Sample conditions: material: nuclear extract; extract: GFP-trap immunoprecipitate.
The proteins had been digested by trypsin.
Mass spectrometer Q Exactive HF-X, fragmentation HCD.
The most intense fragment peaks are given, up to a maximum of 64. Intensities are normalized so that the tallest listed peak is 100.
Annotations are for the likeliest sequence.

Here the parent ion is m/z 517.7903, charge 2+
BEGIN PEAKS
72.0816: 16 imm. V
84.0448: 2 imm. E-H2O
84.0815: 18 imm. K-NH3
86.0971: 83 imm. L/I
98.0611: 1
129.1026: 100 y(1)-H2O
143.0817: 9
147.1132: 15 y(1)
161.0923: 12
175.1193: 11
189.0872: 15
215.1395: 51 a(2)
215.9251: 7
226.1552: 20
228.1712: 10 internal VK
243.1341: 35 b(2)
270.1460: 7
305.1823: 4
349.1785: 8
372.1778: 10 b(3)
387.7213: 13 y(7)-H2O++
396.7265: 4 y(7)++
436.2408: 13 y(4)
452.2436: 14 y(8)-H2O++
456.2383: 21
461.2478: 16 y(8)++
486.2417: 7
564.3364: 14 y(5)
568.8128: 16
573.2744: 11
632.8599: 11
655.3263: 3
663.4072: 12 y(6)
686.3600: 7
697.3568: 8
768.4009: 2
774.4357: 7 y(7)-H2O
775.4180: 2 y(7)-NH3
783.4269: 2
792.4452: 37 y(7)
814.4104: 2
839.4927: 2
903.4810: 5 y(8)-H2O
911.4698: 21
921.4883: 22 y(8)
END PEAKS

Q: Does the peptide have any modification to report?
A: No reportable modification.

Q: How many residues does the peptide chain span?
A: 9 residues.

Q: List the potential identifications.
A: IEEVKSTTK (99%)
Probable co-eluting peptide: STVKPKPQLSHSSR, 3+, precursor 517.96. Ions: y(1) at 175.1193 | b(2) at 189.0872 | y(4) at 486.2417 | y(5) at 573.2744 | y(6) at 686.3600 | y(8) at 911.4698